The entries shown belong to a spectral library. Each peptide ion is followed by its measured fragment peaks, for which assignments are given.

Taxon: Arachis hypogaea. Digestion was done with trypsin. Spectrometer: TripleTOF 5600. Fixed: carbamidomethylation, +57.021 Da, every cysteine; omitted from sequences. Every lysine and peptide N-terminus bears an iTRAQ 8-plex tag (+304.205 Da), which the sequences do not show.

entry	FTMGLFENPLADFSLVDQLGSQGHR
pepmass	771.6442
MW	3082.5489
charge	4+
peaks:
110.07 Th, 2549 H immonium
136.08 Th, 3329
145.11 Th, 3722
158.09 Th, 2531 y1-NH3
163.10 Th, 2732
173.13 Th, 2337
175.12 Th, 5860 y1
183.15 Th, 6070
201.19 Th, 4032
211.15 Th, 5089
219.19 Th, 4266
233.13 Th, 4502
244.10 Th, 4696
249.12 Th, 2337
255.09 Th, 2531
259.09 Th, 6676
259.18 Th, 2634
282.18 Th, 2776
305.21 Th, 2640 whole tag
329.18 Th, 2959
332.13 Th, 2155
374.19 Th, 2135
383.16 Th, 2145
397.21 Th, 4493
401.19 Th, 2126
418.29 Th, 2647
451.32 Th, 6079
452.27 Th, 4299 b1
452.29 Th, 4150
491.26 Th, 2625
510.28 Th, 2145
516.28 Th, 2145
532.33 Th, 4848
535.31 Th, 3626 b2-H2O
538.34 Th, 4924
548.37 Th, 2935
553.32 Th, 4290 b2
613.28 Th, 2384
624.30 Th, 2178
641.31 Th, 9999 y6
641.33 Th, 4319
684.37 Th, 3064 b3
741.36 Th, 3055
741.39 Th, 7849 b4
742.37 Th, 3704
754.39 Th, 4108 y7
754.42 Th, 2145
765.45 Th, 2191
827.48 Th, 2607
854.45 Th, 7060
854.47 Th, 6253 b5
855.52 Th, 2341
882.46 Th, 6079 y8
910.52 Th, 3022
997.44 Th, 2135
997.46 Th, 2145
997.49 Th, 6114 y9
1002.51 Th, 2640
1045.51 Th, 4310
1045.53 Th, 2130
1096.54 Th, 2923 y10
1096.58 Th, 4099
1130.60 Th, 3534 b7
1297.66 Th, 2758
Chance of being right: 99%

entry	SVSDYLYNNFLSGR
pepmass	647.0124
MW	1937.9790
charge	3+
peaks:
136.08 Th, 9999 Y immonium
141.10 Th, 2001
143.10 Th, 1705
145.10 Th, 1094
145.11 Th, 1295
147.11 Th, 1504
159.10 Th, 1986
175.12 Th, 2252 y1
187.07 Th, 1161
201.18 Th, 2756
201.19 Th, 3784
203.19 Th, 1431
219.19 Th, 3283
221.19 Th, 1723
229.09 Th, 1568
234.13 Th, 1061
259.09 Th, 2124
278.12 Th, 1439
305.21 Th, 1778 whole tag
319.17 Th, 2386 y3
374.23 Th, 1506
374.24 Th, 2802
376.17 Th, 1105
392.23 Th, 1980
392.25 Th, 2868 b1
418.30 Th, 950
432.27 Th, 2114
451.31 Th, 4990
491.31 Th, 1499 b2
511.32 Th, 1080
521.30 Th, 1169
523.31 Th, 904
539.31 Th, 3022
552.36 Th, 1734
552.38 Th, 886
560.34 Th, 950 b3-H2O
579.32 Th, 956 y5
579.34 Th, 1221
658.31 Th, 890
659.37 Th, 1080
667.40 Th, 1899
675.35 Th, 1087 y6-H2O
686.37 Th, 2031
693.35 Th, 6962
693.37 Th, 8114 b4
693.39 Th, 3310
743.41 Th, 1241
752.40 Th, 882
769.42 Th, 2054
770.46 Th, 944
787.41 Th, 1366
787.44 Th, 1158
790.37 Th, 1154 y7-NH3
807.40 Th, 1504 y7
808.42 Th, 1498
828.42 Th, 965
856.43 Th, 3693 b5
856.47 Th, 1169
941.52 Th, 1011 a6
953.44 Th, 1510 y8-NH3
969.53 Th, 1158 b6
970.45 Th, 1983
970.49 Th, 2661 y8
1173.60 Th, 1023
Chance of being right: 99%

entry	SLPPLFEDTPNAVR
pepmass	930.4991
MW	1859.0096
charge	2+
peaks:
136.08 Th, 2146
143.10 Th, 2401
145.10 Th, 2676
147.11 Th, 2542
161.11 Th, 1955
163.10 Th, 3195
175.12 Th, 3341 y1
189.09 Th, 1987
201.19 Th, 5105
203.18 Th, 2146
219.19 Th, 5275
226.12 Th, 2340
255.08 Th, 3513
274.19 Th, 2322 y2
305.21 Th, 2542 whole tag
309.15 Th, 2263
374.23 Th, 2348
376.25 Th, 1948
392.24 Th, 9999 b1
403.22 Th, 2348
419.23 Th, 2182
451.30 Th, 2658
451.32 Th, 2455
459.32 Th, 2577
477.32 Th, 2931
477.34 Th, 1948 a2
487.31 Th, 3331
505.32 Th, 5279
505.33 Th, 4700 b2
556.32 Th, 2188 y5
613.35 Th, 2334
640.29 Th, 2146
640.32 Th, 1945
651.39 Th, 1977
657.35 Th, 8462
657.37 Th, 2753 y6
657.39 Th, 2348
707.36 Th, 2320
718.39 Th, 1945
791.45 Th, 2196
805.44 Th, 2896
848.48 Th, 1945
876.45 Th, 3521
876.51 Th, 2734
932.15 Th, 2564
961.55 Th, 2550
1048.49 Th, 2324 y9
1108.65 Th, 2340
1165.62 Th, 2031
1203.66 Th, 3293 b8
1223.62 Th, 4911
1223.66 Th, 3715
1258.64 Th, 3507 y11
1277.53 Th, 1955
1278.57 Th, 3408
1355.68 Th, 2744
1355.69 Th, 4081 y12
1355.71 Th, 3928
1356.63 Th, 2156
1356.69 Th, 6488 y12 isotope
1357.74 Th, 2512
1447.76 Th, 1977
1468.79 Th, 3693 y13
1843.98 Th, 2035
Chance of being right: 99%

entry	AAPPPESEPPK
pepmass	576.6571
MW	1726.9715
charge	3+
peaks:
110.07 Th, 993
141.09 Th, 563
143.10 Th, 1361
145.10 Th, 1555
159.10 Th, 778
160.09 Th, 808
161.11 Th, 706
162.10 Th, 655
163.10 Th, 839
163.11 Th, 635
175.12 Th, 788
195.11 Th, 921
201.18 Th, 3515
203.19 Th, 1407
205.20 Th, 644
219.18 Th, 768
219.20 Th, 1044
221.20 Th, 850
227.10 Th, 716
272.67 Th, 807
274.69 Th, 1187 y2²⁺
305.20 Th, 1249
305.21 Th, 573 whole tag
310.17 Th, 475
323.22 Th, 2507 y3²⁺
324.16 Th, 1269
327.16 Th, 468
348.25 Th, 735 a1
375.25 Th, 573
376.24 Th, 3510 b1
376.26 Th, 2527
393.17 Th, 921
419.28 Th, 1075 a2
421.20 Th, 635 int PPPE
433.27 Th, 644
434.26 Th, 644
446.28 Th, 899
447.29 Th, 9999 b2
447.31 Th, 491
450.32 Th, 501
451.31 Th, 2539 y1
451.33 Th, 1105
475.31 Th, 576
490.22 Th, 931
522.22 Th, 807
540.24 Th, 755
544.32 Th, 778 b3
544.36 Th, 707
548.34 Th, 491
548.37 Th, 3296 y2
548.39 Th, 911
619.27 Th, 574
627.41 Th, 504
637.28 Th, 737
641.39 Th, 719 b4
644.40 Th, 1188
645.42 Th, 1330 y3
645.44 Th, 922
676.34 Th, 921
690.34 Th, 521
867.48 Th, 567 b6
1151.72 Th, 674
1421.75 Th, 669
1727.92 Th, 936
Chance of being right: 99%